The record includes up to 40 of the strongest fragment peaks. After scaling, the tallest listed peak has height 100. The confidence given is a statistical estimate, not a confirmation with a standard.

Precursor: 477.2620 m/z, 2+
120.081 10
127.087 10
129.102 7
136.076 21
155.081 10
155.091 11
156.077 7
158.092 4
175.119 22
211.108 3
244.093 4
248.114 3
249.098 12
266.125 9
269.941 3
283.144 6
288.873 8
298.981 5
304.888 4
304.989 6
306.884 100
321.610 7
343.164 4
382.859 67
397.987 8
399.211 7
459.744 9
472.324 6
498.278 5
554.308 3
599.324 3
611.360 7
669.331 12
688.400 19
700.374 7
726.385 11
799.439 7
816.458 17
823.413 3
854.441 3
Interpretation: VQDLVSHR 0.90
Elemental formula: C40H68N14O13
Calculated mass: 952.5090 Da
Error: +0.4 ppm
Bond coverage: 6 of 7
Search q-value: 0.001
Source protein: Midasin (PTSG_00559, F2TWU0)
Location: 2674-2681
Taxon: Salpingoeca rosetta
Residues whose order the peaks leave open: S6-H7
Peak identities: y1 (175.119), y6 (726.385), y3 (399.211), y5 (611.360), y4 (498.278), y1-NH3 (158.092), b3 (343.164), b2-NH3 (211.108), y7 (854.441)

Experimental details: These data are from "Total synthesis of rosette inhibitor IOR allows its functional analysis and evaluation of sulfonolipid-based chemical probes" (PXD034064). Protease for the digest: trypsin.